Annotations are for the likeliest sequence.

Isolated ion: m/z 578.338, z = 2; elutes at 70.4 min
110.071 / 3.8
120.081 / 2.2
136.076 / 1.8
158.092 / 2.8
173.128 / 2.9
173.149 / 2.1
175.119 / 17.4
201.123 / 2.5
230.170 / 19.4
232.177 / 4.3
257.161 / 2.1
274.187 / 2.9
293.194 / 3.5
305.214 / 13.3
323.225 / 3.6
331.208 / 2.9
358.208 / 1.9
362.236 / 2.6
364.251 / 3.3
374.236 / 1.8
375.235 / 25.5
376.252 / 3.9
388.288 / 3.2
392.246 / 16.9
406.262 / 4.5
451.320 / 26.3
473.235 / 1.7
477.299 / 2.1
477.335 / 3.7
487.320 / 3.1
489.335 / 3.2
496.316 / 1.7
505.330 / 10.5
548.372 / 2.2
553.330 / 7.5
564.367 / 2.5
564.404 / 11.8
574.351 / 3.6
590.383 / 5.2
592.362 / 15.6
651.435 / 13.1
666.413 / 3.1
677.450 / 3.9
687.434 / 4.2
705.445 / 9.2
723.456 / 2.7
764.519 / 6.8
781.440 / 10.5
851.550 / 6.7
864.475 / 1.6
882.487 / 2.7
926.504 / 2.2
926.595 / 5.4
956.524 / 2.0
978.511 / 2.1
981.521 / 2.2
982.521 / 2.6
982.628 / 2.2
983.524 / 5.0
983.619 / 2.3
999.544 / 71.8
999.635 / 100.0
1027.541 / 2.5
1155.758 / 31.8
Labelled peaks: y1 at 175.119; y2 at 274.187; y3 at 375.235; b1 at 406.262; b2 at 553.330; b3 at 666.413; b4 at 781.440; b5 at 882.487; y1-NH3 at 158.092; y2-NH3 at 257.161; y3-NH3 at 358.208; y4-NH3 at 473.235; b5-H2O at 864.475; Imm-F at 120.081; intact tag at 305.214
Best match: (tmtpro)-TFIDTVR
Posterior probability: 0.99
Close rivals: none
Chemical formula: C46[13C]7H87N11[15N]2O15
Calculated mass: 1154.6620 Da
Bonds covered: 6 of 6
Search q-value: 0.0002
Source protein: Solute carrier family 12 member 4 (Slc12a4, Q9JIS8)
Residues: 810-816
Precursor neutral mass: 1154.661 Da
Residues the ladder does not order: none

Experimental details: Sample species: Mus musculus. Conditions of this sample: material: chondrocytes; extract: total protein (unenriched); fraction: 06. enzyme=trypsin. Acquisition was done on Orbitrap Fusion Lumos.